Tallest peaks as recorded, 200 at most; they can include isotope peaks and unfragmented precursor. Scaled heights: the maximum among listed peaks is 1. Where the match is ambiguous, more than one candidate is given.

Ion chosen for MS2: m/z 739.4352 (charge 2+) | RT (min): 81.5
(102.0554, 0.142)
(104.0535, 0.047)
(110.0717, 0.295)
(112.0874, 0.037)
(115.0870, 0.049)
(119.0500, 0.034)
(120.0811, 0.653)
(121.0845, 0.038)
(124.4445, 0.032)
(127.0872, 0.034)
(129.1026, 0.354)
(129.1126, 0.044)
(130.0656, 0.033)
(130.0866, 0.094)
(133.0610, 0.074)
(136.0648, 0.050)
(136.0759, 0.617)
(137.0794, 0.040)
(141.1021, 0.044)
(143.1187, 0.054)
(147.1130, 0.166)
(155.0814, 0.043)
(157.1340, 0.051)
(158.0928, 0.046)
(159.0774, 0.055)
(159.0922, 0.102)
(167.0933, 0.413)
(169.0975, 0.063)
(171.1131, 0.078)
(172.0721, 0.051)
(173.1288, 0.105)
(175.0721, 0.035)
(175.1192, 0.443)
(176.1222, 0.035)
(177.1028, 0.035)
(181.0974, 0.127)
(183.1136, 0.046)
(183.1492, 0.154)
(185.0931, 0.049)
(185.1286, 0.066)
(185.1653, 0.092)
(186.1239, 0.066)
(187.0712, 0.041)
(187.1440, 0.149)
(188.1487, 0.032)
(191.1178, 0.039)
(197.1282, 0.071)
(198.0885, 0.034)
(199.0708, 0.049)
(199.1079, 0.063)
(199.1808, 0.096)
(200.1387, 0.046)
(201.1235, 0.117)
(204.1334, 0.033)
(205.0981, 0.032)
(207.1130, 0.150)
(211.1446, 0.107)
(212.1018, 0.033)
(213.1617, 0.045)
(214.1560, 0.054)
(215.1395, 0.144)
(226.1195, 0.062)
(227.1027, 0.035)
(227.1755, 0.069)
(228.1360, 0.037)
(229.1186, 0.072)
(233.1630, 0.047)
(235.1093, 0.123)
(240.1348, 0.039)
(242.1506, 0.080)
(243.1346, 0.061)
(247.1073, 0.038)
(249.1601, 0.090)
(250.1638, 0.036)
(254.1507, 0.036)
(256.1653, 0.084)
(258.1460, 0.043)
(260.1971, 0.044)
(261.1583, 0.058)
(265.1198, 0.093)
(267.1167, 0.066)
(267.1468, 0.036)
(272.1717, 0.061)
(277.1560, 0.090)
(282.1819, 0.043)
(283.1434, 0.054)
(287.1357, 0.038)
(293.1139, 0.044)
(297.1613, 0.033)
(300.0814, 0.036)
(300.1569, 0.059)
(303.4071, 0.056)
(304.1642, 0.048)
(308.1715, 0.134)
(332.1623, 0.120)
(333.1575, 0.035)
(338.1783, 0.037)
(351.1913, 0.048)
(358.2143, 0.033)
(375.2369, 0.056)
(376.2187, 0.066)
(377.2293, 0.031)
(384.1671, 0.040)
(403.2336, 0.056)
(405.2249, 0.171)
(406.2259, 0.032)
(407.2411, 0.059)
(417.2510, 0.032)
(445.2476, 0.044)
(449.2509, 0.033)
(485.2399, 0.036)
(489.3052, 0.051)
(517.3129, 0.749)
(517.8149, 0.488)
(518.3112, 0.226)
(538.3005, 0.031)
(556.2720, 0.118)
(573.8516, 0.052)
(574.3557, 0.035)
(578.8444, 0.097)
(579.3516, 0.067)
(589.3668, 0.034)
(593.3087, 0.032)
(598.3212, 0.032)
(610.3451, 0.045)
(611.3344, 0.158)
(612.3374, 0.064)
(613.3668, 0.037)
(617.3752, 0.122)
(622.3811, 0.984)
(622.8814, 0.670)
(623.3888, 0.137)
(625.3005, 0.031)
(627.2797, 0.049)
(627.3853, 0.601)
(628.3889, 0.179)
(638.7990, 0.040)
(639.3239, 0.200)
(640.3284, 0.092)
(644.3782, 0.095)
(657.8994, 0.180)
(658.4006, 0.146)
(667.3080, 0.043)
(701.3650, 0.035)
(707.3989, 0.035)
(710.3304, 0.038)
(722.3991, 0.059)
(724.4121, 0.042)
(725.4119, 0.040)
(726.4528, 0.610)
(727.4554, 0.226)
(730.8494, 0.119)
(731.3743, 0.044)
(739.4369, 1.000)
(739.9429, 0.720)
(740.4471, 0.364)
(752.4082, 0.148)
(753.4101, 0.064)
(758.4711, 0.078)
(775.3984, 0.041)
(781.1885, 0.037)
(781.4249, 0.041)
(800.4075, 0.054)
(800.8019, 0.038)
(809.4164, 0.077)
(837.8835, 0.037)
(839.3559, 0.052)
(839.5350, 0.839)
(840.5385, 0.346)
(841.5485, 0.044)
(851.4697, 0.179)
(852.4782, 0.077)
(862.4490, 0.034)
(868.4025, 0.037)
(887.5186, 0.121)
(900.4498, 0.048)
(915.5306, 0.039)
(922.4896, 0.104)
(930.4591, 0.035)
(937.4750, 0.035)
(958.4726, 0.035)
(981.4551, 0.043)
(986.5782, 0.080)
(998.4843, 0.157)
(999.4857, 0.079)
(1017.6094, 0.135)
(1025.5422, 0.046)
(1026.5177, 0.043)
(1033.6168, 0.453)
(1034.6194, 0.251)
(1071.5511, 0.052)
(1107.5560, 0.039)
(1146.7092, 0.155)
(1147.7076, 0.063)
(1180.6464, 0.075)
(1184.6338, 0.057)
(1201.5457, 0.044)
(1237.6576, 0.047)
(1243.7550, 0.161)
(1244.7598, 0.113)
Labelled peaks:
175.1192	y1
304.1642	y2
417.2510	y3
627.3853	y5
726.4528	y6
839.5350	y7
1033.6168	y8
517.3129	y8^2+
1146.7092	y9
573.8516	y9^2+
1243.7550	y10
622.3811	y10^2+
657.8994	y11^2+
235.1093	b2
332.1623	b3
445.2476	b4
639.3239	b5
752.4082	b6
851.4697	b7
158.0928	y1-17
287.1357	y2-17
613.3668	y10-18^2+
578.8444	b10-18^2+
207.1130	a2
611.3344	a5
724.4121	a6
739.4369	parent^2+
141.1021	internal AP-28
169.0975	internal AP
183.1492	internal PL-28
185.1653	internal LV-28
197.1282	internal VP
199.1808	internal LI-28
211.1446	internal PL
213.1617	internal LV
215.1395	internal IE-28
227.1755	internal LI
243.1346	internal IE
282.1819	internal APL
308.1715	internal LH(+57.02)
405.2249	internal PLH(+57.02)
407.2411	internal H(+57.02)LV
518.3112	internal PLH(+57.02)L
617.3752	internal PLH(+57.02)LV
102.0554	imm(E)
110.0717	imm(H)
112.0874	imm(R-17)
129.1126	imm(R)
136.0759	imm(Y)
137.0794	imm(Y) M+1
176.1222	y1 M+1
406.2259	internal PLH(+57.02) M+1
517.8149	y8^2+ M+1
574.3557	y9^2+ M+1
579.3516	b10-18^2+ M+1
612.3374	a5 M+1
622.8814	y10^2+ M+1
623.3888	y10^2+ M+2
628.3889	y5 M+1
640.3284	b5 M+1
658.4006	y11^2+ M+1
725.4119	a6 M+1
727.4554	y6 M+1
739.9429	parent^2+ M+1
740.4471	parent^2+ M+2
753.4101	b6 M+1
840.5385	y7 M+1
841.5485	y7 M+2
852.4782	b7 M+1
1034.6194	y8 M+1
1147.7076	y9 M+1
1244.7598	y10 M+1
Top candidate: YAPLH(+57.02)LVPLIER 0.90
Modified residues: carbamidomethylation on H5
Molecular formula: C70H112N18O17
Calculated mass: 1476.8453 Da
Mass error: +7.1 ppm
Bonds covered: 10 of 11
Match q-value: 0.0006
Order taken from the database: P8-L9

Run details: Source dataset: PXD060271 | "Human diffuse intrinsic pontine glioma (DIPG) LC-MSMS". The analysed material came from Homo sapiens. Experimental condition: material: cells; extract: anti-Flag immunoprecipitation. Cleavage enzyme: trypsin. The instrument in this experiment was Q Exactive HF; ions were fragmented by HCD.